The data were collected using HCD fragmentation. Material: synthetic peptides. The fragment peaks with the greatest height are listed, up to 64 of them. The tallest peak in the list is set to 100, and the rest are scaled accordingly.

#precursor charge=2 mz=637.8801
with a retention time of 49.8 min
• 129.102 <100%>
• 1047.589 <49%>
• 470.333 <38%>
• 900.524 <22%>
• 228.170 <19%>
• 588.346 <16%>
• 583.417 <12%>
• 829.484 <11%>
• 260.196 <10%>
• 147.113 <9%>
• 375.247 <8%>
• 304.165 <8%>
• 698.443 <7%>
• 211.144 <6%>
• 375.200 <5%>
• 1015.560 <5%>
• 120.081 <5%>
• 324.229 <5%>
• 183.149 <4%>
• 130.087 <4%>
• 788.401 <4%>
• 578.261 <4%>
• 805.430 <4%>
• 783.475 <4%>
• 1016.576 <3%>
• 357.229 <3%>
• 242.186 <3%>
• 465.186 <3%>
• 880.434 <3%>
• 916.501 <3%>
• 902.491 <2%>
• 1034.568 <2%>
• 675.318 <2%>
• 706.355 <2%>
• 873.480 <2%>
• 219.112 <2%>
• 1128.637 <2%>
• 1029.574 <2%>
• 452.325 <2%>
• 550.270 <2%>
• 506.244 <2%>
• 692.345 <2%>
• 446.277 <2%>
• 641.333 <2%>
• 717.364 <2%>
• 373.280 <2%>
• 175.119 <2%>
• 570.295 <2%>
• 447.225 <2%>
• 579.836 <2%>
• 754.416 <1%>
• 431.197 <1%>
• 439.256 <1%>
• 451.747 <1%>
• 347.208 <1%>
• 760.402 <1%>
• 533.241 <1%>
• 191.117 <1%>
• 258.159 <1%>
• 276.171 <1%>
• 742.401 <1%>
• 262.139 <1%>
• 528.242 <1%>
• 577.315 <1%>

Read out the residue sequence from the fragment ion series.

The precursor at m/z 637.8801, charge 2+, has a neutral mass of 1273.746 Da.

From a start of water plus a proton (19.018), the y ions read from the C-terminal end:
y1 147.113: +128.095 = K
y2 260.196: +113.083 = L/I
y3 373.280: +113.084 = L/I
y4 470.333: +97.053 = P
y5 583.417: +113.084 = L/I
y6 698.443: +115.026 = D
y7 829.484: +131.041 = M
y8 900.524: +71.040 = A
y9 1047.589: +147.065 = F
MH+ minus the last y ion: 227.16 = a gap that fits K + V (order open)

We read the b series from the N-terminus, starting from a proton (1.007):
b2 228.170: +227.163 = a gap that fits K + V (order open)
b4 446.277: +218.107 = a gap that fits A + F (order open)
b5 577.315: +131.038 = M
b6 692.345: +115.030 = D
b7 805.430: +113.085 = L/I
b9 1015.560: +210.130 = a gap that fits L/I + P (order open)
b10 1128.637: +113.077 = L/I
Subtracting water and the last b ion from MH+: 128.11 = K

These singly charged ions give only part of the sequence: <gap 227.163>FAMDLPLLK. L stands for leucine or isoleucine, which have the same mass.

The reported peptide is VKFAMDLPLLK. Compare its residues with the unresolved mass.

227.163 Da is VK, whose residues add up to 227.163.
Its calculated mass is 1273.747 Da, and the precursor gives 1273.746.

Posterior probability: 0.99
Peak identities:
m/z 147.113: y1
m/z 260.196: y2
m/z 373.280: y3
m/z 470.333: y4
m/z 583.417: y5
m/z 698.443: y6
m/z 829.484: y7
m/z 900.524: y8
m/z 1047.589: y9
m/z 588.346: y10²⁺
m/z 228.170: b2
m/z 446.277: b4
m/z 577.315: b5
m/z 692.345: b6
m/z 805.430: b7
m/z 451.747: b8²⁺
m/z 1015.560: b9
m/z 1128.637: b10
m/z 129.102: y1-H2O
m/z 130.087: y1-NH3
m/z 242.186: y2-H2O
m/z 452.325: y4-H2O
m/z 1029.574: y9-H2O
m/z 579.836: y10-NH3²⁺
m/z 211.144: b2-NH3
m/z 357.229: b3-H2O
m/z 675.318: b6-NH3
m/z 788.401: b7-NH3
m/z 191.117: internal-FA-CO
m/z 219.112: internal-FA
m/z 276.171: internal-KF
m/z 324.229: internal-LPL
m/z 347.208: internal-KFA
m/z 431.197: internal-AMDL
m/z 439.256: internal-DLPL
m/z 120.081: immonium F